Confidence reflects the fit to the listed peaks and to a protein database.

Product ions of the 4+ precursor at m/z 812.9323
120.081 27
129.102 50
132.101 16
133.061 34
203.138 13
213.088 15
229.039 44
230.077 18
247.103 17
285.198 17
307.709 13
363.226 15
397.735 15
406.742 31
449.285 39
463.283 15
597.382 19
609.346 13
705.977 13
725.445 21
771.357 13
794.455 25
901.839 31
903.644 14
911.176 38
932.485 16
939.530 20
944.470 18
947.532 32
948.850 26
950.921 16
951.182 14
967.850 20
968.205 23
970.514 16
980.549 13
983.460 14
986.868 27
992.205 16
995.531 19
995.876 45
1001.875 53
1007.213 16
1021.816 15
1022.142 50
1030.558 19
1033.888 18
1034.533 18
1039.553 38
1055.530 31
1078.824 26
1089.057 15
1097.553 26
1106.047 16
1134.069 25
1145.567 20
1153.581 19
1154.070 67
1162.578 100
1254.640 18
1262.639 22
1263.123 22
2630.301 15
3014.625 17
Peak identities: [(1162.578, "y22++"), (1154.070, "y22-NH3++"), (1039.553, "b30+++"), (133.061, "y1"), (947.532, "b20++"), (406.742, "b8++"), (120.081, "Imm-F"), (948.850, "b27+++"), (1134.069, "y21++"), (794.455, "b24+++"), (1262.639, "y24++"), (725.445, "b7"), (967.850, "b28+++"), (597.382, "b6"), (1153.581, "y22-H2O++"), (230.077, "y2-NH3"), (247.103, "y2"), (397.735, "b8-H2O++"), (463.283, "b9++"), (363.226, "b7++"), (771.357, "y13++")]
Sequences that fit:
1) KRVGGVQSLGGTGALRIGADFLARWYNGTNN | 90%
Modified residues: none | Calculated monoisotopic mass: 3247.6963 Da | Precursor mass error: +1.2 ppm | Organism: Homo sapiens | Observed mass: 3247.700 Da | Stretches of unproven order: K1-V6, G11-G18, A19-D20, F21-R24, W25-N27

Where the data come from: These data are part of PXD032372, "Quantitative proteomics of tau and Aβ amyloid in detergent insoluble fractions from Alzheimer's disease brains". The sample is from Homo sapiens. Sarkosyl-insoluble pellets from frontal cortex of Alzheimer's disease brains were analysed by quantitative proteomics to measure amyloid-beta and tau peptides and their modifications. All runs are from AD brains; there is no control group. Sample details: material: frontal cortex; clinical group: Alzheimer's disease. Proteins were cut into peptides with Lys-N. MS instrument: Orbitrap Eclipse | fragmentation: HCD.